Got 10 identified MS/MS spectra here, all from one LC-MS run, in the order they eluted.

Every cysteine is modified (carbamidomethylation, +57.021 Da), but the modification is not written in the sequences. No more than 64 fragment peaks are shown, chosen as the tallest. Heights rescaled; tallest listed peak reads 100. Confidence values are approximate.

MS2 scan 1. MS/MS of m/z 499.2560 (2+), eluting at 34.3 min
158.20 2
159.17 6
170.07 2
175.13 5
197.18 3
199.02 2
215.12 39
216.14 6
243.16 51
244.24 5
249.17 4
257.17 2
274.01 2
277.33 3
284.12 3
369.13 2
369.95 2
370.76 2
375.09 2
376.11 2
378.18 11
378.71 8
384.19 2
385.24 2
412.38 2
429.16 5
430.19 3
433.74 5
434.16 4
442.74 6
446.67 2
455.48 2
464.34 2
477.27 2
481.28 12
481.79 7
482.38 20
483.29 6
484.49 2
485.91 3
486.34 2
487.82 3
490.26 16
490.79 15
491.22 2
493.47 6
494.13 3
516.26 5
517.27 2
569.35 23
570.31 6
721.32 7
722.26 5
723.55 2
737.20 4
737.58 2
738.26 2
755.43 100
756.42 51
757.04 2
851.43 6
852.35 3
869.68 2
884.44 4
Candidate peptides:
1. LEWSPTHK | 0.99
Elemental formula: C46H68N12O13
Calculated monoisotopic mass: 996.5029 Da
Source protein: V-type proton ATPase subunit H (AB1Y20_004978, A0AB34J4X6)
Protein's organism: Prymnesium parvum
Fragment ions: imm. W (159.17), a2 (215.12), b2 (243.16), y2 (284.12), y6++ (378.18), b3 (429.16), y7++ (442.74), y4 (482.38), y4 isotope (483.29), parent-H2O++ (490.26), b4 (516.26), b4 isotope (517.27), y5 (569.35), y5 isotope (570.31), y6 (755.43), y6 isotope (756.42), b7 (851.43), b7 isotope (852.35), y7 (884.44)

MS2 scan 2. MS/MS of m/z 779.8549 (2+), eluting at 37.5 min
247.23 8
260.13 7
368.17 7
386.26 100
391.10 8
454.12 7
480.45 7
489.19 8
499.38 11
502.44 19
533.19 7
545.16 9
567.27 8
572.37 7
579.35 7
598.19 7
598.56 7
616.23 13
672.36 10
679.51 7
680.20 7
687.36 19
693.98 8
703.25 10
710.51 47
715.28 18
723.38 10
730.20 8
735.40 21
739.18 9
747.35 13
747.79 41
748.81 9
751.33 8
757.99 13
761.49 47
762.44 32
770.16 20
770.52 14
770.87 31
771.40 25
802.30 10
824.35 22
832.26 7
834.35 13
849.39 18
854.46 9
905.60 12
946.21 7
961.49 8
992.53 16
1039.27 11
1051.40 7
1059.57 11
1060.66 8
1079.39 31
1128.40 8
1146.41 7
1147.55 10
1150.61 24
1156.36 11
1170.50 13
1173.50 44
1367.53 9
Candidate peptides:
1. MQEM[Oxidation]AQNPNLPNR | 0.98
Elemental formula: C62H103N21O22S2
Calculated monoisotopic mass: 1557.7028 Da
Source protein: Eukaryotic translation initiation factor 4 gamma 2 (AB1Y20_001368, A0AB34K842)
Protein's organism: Prymnesium parvum
Fragment ions: b2 (260.13), y3-H2O (368.17), y3 (386.26), y4 (499.38), a5 (579.35), y6 (710.51), b6 (735.40), parent-H2O++ (770.87), y7 (824.35), b7-NH3 (832.26), b7 (849.39), b8 (946.21), b10-NH3 (1156.36), y10 (1170.50), b10 (1173.50), b12-NH3 (1367.53)

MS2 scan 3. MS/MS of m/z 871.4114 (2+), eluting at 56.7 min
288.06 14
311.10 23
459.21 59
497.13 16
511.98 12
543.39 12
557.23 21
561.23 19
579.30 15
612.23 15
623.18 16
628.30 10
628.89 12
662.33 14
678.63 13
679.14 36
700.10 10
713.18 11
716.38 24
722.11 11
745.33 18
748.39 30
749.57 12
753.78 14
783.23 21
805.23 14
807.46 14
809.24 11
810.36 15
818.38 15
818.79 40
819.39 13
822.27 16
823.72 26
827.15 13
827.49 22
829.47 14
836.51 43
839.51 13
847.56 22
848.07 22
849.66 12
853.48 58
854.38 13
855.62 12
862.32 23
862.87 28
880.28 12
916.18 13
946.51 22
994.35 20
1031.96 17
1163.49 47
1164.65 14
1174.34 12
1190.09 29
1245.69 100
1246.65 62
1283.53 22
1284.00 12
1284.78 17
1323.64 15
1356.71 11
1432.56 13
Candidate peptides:
1. YFGEPSDVVSSDPSKK | 0.90
Elemental formula: C77H116N18O28
Calculated monoisotopic mass: 1740.8206 Da
Source protein: U-box domain-containing protein (AB1Y20_000925, A0AB34K825)
Protein's organism: Prymnesium parvum
Fragment ions: b2 (311.10), y4 (459.21), b4 (497.13), y5-NH3 (557.23), y14++ (716.38), y7 (748.39), y7 isotope (749.57), y8-H2O (829.47), y8 (847.56), parent-H2O++ (862.32), y9 (946.51), b9 (994.35), y12 (1245.69), y12 isotope (1246.65), b12 (1283.53)

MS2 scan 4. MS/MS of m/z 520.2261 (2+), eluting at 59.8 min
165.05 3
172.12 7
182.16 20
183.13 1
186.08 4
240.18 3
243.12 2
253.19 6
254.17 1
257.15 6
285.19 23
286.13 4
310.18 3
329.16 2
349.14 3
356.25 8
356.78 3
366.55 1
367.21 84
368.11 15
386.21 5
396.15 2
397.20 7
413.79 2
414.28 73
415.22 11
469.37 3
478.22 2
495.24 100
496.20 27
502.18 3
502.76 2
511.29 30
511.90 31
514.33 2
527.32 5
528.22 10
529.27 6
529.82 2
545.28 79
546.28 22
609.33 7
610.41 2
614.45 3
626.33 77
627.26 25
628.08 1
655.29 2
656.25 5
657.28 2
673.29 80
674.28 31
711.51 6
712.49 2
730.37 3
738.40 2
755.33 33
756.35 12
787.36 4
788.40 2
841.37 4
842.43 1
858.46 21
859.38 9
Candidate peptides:
1. GNIEMQGGAY | 0.99
Elemental formula: C43H66N12O16S
Calculated monoisotopic mass: 1038.4440 Da
Source protein: fructose-bisphosphate aldolase (AB1Y20_017193, A0AB34IAX9)
Protein's organism: Prymnesium parvum
Fragment ions: y1-NH3 (165.05), b2 (172.12), y1 (182.16), y2 (253.19), a3 (257.15), b3 (285.19), y3 (310.18), y4-H2O (349.14), y4 (367.21), y4 isotope (368.11), a4 (386.21), b4-NH3 (397.20), b4 (414.28), b4 isotope (415.22), y5-NH3 (478.22), y5 (495.24), y5 isotope (496.20), parent-H2O++ (511.29), b5-H2O (527.32), b5-NH3 (528.22), b5 (545.28), b5 isotope (546.28), y6-NH3 (609.33), y6-NH3 isotope (610.41), y6 (626.33), y6 isotope (627.26), b6-H2O (655.29), b6-NH3 (656.25), b6-NH3 isotope (657.28), b6 (673.29), b6 isotope (674.28), b7 (730.37), y7 (755.33), y7 isotope (756.35), b8 (787.36), b8 isotope (788.40), b9-NH3 (841.37), b9-NH3 isotope (842.43), b9 (858.46), b9 isotope (859.38)

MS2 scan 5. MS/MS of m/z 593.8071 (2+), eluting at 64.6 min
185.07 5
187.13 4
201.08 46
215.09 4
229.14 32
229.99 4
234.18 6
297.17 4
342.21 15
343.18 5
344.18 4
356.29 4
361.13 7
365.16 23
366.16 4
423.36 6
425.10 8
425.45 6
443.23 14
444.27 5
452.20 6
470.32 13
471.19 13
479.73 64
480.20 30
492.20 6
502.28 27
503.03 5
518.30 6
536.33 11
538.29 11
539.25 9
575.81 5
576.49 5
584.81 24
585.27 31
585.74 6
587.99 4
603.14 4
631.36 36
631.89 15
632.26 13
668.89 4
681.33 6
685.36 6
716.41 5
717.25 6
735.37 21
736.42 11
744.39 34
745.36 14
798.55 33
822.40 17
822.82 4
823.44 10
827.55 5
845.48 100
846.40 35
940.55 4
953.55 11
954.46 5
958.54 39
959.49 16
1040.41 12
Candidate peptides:
1. DIITLEHMSK | 0.99
Elemental formula: C51H87N13O17S
Calculated monoisotopic mass: 1185.6064 Da
Fragment ions: a2 (201.08), b2 (229.14), y2 (234.18), b3 (342.21), y3 (365.16), y3 isotope (366.16), y7++ (423.36), b4 (443.23), b4 isotope (444.27), y8++ (479.73), y4 (502.28), y9++ (536.33), b5-H2O (538.29), parent-H2O++ (584.81), y5 (631.36), b6 (685.36), y6 (744.39), y6 isotope (745.36), b7 (822.40), y7 (845.48), y7 isotope (846.40), y8-H2O (940.55), b8 (953.55), b8 isotope (954.46), y8 (958.54), y8 isotope (959.49), b9 (1040.41)

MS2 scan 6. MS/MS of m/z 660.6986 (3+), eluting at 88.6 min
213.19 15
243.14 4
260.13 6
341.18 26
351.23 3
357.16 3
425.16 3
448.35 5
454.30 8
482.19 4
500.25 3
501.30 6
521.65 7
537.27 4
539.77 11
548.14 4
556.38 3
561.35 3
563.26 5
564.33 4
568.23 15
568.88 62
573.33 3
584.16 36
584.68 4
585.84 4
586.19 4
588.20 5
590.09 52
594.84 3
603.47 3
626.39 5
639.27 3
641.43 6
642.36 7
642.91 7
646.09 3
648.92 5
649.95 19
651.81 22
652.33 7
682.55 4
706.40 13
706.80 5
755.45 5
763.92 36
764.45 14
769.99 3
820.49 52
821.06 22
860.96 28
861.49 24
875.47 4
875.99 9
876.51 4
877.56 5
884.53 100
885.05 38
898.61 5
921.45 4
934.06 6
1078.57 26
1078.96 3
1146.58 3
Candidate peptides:
1. LVQIDLQQWQVKPEGAK | 0.99
Elemental formula: C90H146N24O26
Calculated monoisotopic mass: 1979.0840 Da
Source protein: Distal membrane arm assembly complex 2-like protein (AB1Y20_015969, A0AB34K2G3)
Protein's organism: Prymnesium parvum
Fragment ions: b2 (213.19), b3 (341.18), b4 (454.30), y5 (501.30), y10++ (585.84), y15+++ (590.09), y11++ (649.95), b6 (682.55), y12++ (706.40), y13++ (763.92), y14++ (820.49), y15++ (884.53), y16++ (934.06)

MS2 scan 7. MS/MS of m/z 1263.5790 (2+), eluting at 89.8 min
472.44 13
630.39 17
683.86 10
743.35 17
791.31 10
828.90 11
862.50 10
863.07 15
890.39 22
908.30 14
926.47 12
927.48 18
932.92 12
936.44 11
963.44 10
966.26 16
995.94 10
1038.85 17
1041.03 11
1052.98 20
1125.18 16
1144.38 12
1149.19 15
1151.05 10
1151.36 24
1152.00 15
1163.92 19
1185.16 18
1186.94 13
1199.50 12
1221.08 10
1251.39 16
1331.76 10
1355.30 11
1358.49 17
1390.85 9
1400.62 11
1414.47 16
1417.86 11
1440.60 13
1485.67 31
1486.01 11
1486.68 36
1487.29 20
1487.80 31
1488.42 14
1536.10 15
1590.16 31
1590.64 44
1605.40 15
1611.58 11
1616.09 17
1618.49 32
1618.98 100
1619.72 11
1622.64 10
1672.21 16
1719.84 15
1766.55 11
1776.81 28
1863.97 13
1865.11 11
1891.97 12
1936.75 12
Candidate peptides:
1. WYDAVDGTPYTGGSEPTVSAPIDK | 0.90
Elemental formula: C113H164N26O40
Calculated monoisotopic mass: 2525.1598 Da
Source protein: Glucosidase II subunit alpha (AB1Y20_010954, A0AB34ISS0)
Protein's organism: Prymnesium parvum
Fragment ions: y4 (472.44), y6 (630.39), b8-H2O (890.39), b8 (908.30), y9 (927.48), y20++ (995.94), b11-H2O (1251.39), y14 (1358.49), y16 (1618.98), y17 (1719.84), y18 (1776.81), y19 (1891.97)

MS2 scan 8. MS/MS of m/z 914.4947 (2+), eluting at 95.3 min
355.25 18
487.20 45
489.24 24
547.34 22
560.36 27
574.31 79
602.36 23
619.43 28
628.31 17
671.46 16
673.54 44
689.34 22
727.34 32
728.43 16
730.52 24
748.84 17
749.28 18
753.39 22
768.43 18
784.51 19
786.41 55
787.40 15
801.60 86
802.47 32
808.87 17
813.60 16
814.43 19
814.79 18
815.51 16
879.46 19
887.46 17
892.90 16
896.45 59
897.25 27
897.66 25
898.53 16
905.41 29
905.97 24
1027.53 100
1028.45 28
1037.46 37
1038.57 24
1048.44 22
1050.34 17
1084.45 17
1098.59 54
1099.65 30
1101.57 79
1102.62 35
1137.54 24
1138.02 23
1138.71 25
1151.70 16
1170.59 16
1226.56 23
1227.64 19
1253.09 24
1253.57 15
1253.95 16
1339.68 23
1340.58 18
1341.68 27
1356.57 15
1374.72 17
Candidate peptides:
1. LVYILQALPQDSPNEK | 0.99
Elemental formula: C83H134N20O26
Calculated monoisotopic mass: 1826.9778 Da
Source protein: Non-specific serine/threonine protein kinase (AB1Y20_010454, A0AB34IS01)
Protein's organism: Prymnesium parvum
Fragment ions: y4 (487.20), b4 (489.24), y5 (574.31), b5 (602.36), y6 (689.34), y13++ (727.34), b6 (730.52), b7-NH3 (784.51), b7 (801.60), b7 isotope (802.47), parent-H2O++ (905.41), y9 (1027.53), y9 isotope (1028.45), y10 (1098.59), y10 isotope (1099.65), y11 (1226.56), y11 isotope (1227.64), y12 (1339.68), y12 isotope (1340.58), b12 (1341.68)

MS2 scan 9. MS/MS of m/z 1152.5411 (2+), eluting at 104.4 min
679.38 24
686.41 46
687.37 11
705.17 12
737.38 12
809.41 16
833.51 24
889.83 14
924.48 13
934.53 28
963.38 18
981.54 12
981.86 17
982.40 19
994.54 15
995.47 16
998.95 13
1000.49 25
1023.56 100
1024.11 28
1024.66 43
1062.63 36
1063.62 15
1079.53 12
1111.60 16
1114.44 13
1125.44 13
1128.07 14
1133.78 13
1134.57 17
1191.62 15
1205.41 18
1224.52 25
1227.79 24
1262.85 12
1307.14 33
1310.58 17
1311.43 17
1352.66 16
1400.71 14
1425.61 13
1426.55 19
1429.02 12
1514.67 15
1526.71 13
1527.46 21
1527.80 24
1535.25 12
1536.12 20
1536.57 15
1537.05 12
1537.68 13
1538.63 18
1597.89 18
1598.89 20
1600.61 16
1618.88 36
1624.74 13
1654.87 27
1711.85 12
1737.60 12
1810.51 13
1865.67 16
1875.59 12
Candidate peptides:
1. FCLTGASSM[Oxidation]AAEGATFPIDITK | 0.90
Elemental formula: C100H158N24O34S2
Calculated monoisotopic mass: 2303.0814 Da
Source protein: Mitochondrial carrier protein (AB1Y20_003624, A0AB34J5C6)
Protein's organism: Prymnesium parvum
Fragment ions: y6 (686.41), y6 isotope (687.37), b7 (737.38), y7 (833.51), y8 (934.53), y10 (1062.63), y10 isotope (1063.62), y11 (1191.62), b12-H2O (1224.52), b14-H2O (1352.66), b16 (1618.88), y16 (1654.87)

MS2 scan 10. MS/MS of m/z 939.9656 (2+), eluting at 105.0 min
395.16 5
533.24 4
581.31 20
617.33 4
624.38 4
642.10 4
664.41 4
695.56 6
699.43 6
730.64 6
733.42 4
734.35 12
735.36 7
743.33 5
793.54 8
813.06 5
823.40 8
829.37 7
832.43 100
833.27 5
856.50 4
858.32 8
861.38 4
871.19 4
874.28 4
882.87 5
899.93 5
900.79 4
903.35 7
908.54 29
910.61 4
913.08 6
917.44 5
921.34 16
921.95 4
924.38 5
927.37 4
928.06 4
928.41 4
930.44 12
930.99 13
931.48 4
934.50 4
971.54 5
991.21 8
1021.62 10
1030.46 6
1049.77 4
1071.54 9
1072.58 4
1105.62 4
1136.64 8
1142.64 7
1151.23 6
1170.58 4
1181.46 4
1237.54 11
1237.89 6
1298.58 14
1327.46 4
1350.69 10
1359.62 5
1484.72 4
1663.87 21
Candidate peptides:
1. SQPSELTDIDLVGETFK | 0.99
Elemental formula: C82H131N19O31
Calculated monoisotopic mass: 1877.9258 Da
Source protein: Inositol 1,4,5-trisphosphate receptor (AB1Y20_010572, A0AB34IS99)
Protein's organism: Prymnesium parvum
Fragment ions: y3 (395.16), y5 (581.31), b6-H2O (624.38), b7 (743.33), y7 (793.54), y15++ (832.43), b8 (858.32), y8 (908.54), parent-H2O++ (930.99), b9 (971.54), y9 (1021.62), y10 (1136.64), b11-H2O (1181.46), y11 (1237.54), b12 (1298.58), y12 (1350.69), b14 (1484.72), y15 (1663.87)

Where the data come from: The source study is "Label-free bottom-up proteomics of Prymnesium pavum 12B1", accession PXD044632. Derived from Prymnesium parvum. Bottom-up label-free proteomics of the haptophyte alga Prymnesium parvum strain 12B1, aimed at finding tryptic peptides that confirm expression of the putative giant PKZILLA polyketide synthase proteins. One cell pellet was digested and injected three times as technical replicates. Lyophilized cells lysed in urea/SDS buffer, sonicated, reduced (DTT), alkylated (IAA), trypsin digested; nanoLC C18 (150 mm) 183-min gradient, Orbitrap Fusion positive mode, data-dependent HCD with ion-trap MS2. The sample: strain: 12B1; material: lyophilized cell pellet; extract: tryptic peptides (urea/SDS lysate). Enzyme: trypsin. The instrument was Orbitrap Fusion, and the fragmentation method was CID. Fragment m/z values are accurate only to about 0.5.